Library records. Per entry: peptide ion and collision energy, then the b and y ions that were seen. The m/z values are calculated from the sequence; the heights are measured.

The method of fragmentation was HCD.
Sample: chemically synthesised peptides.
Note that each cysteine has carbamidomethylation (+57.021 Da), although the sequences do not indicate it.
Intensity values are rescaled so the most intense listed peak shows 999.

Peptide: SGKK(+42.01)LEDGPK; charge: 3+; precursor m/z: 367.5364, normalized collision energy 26
145.061  90 [b2]
147.113  330 [y1]
222.134  40 [b4++]
244.166  220 [y2]
301.187  999 [y3]
343.198  30 [b6++]
400.711  40 [b7++]
416.214  579 [y4]
443.261  320 [b4]
478.774  160 [y8++]
507.285  879 [y9++]
545.257  480 [y5]
556.345  160 [b5]
658.341  170 [y6]
828.446  240 [y7]

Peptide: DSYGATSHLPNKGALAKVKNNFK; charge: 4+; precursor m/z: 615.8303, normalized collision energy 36
147.113  226 [y1]
203.066  451 [b2]
294.181  129 [y2]
408.224  64 [y3]
423.151  97 [b4]
439.266  64 [y7++]
474.785  97 [y8++]
510.303  129 [y14+++]
522.267  193 [y4]
566.846  32 [y10++]
593.684  129 [y16+++]
595.356  161 [y11++]
622.695  129 [y17+++]
650.362  354 [y5]
656.378  258 [y18+++]
659.404  97 [y12++]
680.057  193 [y19+++]
699.064  999 [y20+++]
716.425  64 [y13++]
749.430  290 [y6]
753.418  290 [y21+++]
764.952  806 [y14++]
821.494  258 [y15++]
877.525  161 [y7]
890.023  64 [y16++]
933.539  64 [y17++]
948.562  161 [y8]
1061.647  64 [y9]
1189.705  64 [y11]

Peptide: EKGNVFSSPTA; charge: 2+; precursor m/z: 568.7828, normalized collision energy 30
191.103  120 [y2]
258.145  40 [b2]
288.155  999 [y3]
315.166  20 [b3]
338.177  20 [b6++]
375.187  170 [y4]
429.209  40 [b4]
462.219  40 [y5]
473.735  10 [b9++]
524.259  30 [b10++]
528.278  130 [b5]
609.288  70 [y6]
675.346  100 [b6]
708.356  10 [y7]
762.378  70 [b7]
849.410  290 [b8]
1047.510  20 [b10]

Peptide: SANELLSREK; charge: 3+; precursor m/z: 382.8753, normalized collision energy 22
147.113  10 [y1]
159.076  150 [b2]
316.690  30 [y5++]
373.232  50 [y6++]
402.162  20 [b4]
437.753  80 [y7++]
494.775  999 [y8++]
500.757  20 [b9++]
519.289  90 [y4]
530.293  280 [y9++]
632.373  90 [y5]
745.457  70 [y6]

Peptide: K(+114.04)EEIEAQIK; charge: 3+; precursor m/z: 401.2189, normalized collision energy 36
147.113  639 [y1]
230.150  80 [y4++]
260.197  689 [y2]
372.188  470 [b2]
388.255  150 [y3]
459.293  819 [y4]
501.230  999 [b3]
588.335  939 [y5]
614.314  90 [b4]
701.419  170 [y6]
830.462  40 [y7]

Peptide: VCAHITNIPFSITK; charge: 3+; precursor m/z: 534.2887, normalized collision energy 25
248.160  20 [y2]
260.106  20 [b2]
341.671  30 [b6++]
346.703  430 [y6++]
398.692  180 [b7++]
403.245  10 [y7++]
448.277  50 [y4]
455.234  50 [b8++]
468.202  30 [b4]
581.286  40 [b5]
595.345  90 [y5]
635.861  20 [y11++]
671.380  40 [y12++]
682.334  30 [b6]
692.398  999 [y6]
751.395  90 [y13++]
796.377  490 [b7]
805.482  20 [y7]
909.461  160 [b8]
919.525  20 [y8]
1020.572  20 [y9]

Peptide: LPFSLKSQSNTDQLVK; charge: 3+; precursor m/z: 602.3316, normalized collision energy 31
147.113  395 [y1]
211.144  302 [b2]
246.181  256 [y2]
359.265  70 [y3]
445.245  46 [b4]
487.324  244 [y4]
602.322  685 [b11++]
624.333  267 [y11++]
680.875  232 [y12++]
703.398  232 [y6]
723.865  151 [b13++]
724.391  883 [y13++]
780.407  58 [b14++]
797.925  999 [y14++]
817.441  174 [y7]
846.452  534 [y15++]
904.473  372 [y8]
1032.532  70 [y9]
1119.564  441 [y10]
1247.659  46 [y11]